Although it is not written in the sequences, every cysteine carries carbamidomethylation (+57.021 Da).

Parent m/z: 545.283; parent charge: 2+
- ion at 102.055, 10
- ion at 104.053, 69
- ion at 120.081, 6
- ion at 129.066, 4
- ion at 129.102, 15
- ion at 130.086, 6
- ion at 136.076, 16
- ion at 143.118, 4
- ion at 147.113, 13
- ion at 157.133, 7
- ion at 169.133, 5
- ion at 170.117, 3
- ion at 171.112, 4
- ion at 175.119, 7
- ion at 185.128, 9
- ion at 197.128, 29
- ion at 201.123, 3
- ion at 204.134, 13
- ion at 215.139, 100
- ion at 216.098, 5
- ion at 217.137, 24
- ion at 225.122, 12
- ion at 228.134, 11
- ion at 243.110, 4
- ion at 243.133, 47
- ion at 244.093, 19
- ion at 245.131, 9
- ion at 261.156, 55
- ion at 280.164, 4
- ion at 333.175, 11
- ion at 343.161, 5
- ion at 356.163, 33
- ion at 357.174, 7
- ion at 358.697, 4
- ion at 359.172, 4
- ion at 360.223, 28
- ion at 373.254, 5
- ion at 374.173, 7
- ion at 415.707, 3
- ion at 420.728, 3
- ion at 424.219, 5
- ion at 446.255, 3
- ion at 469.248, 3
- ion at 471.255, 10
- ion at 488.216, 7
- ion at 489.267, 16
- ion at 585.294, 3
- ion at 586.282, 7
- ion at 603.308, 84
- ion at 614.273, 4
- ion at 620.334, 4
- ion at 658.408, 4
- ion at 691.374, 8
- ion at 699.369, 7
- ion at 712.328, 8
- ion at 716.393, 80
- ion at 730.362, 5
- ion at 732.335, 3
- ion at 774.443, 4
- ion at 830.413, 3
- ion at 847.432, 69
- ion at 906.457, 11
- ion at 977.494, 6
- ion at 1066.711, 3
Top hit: ELMLNEVGGK - very strong, 99%
Molecular formula: C46H80N12O16S; Calculated mass: 1088.5536 Da; Share of listed intensity explained: 82%; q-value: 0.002; Precursor neutral mass: 1088.551 Da; Specificity: one end was not made by the enzyme; Stretches of unproven order: E1-L2
What each peak is:
147.113 → y1
204.134 → y2
261.156 → y3
360.223 → y4
489.267 → y5
603.308 → y6
716.393 → y7
358.697 → y7^2
847.432 → y8
424.219 → y8^2
243.133 → b2
374.173 → b3
129.102 → y1-H2O
130.086 → y1-NH3
471.255 → y5-H2O
585.294 → y6-H2O
586.282 → y6-NH3
699.369 → y7-NH3
830.413 → y8-NH3
415.707 → y8-NH3^2
225.122 → b2-H2O
356.163 → b3-H2O
469.248 → b4-H2O
712.328 → b6-H2O
102.055 → a1
215.139 → a2
216.098 → int(NE-CO)
217.137 → int(LM-CO)
228.134 → int(LN)
244.093 → int(NE)
245.131 → int(LM)
343.161 → int(NEV)
357.174 → int(LNE)
359.172 → int(MLN)
488.216 → int(MLNE)
104.053 → imm(M)

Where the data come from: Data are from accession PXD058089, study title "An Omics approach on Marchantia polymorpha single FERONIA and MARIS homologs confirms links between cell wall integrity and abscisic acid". Material from Marchantia polymorpha was analysed. Experimental condition: run type: fraction series; material: thallus with rhizoids; pooled conditions: Tak-1, Tak-2, Mpfer-1, Mpmri-1; extract: strong cation exchange fractionation; fraction: SCX fraction 5. Proteins were proteolysed with trypsin. The mass spectrometer used was Q Exactive Plus, with HCD as the fragmentation method.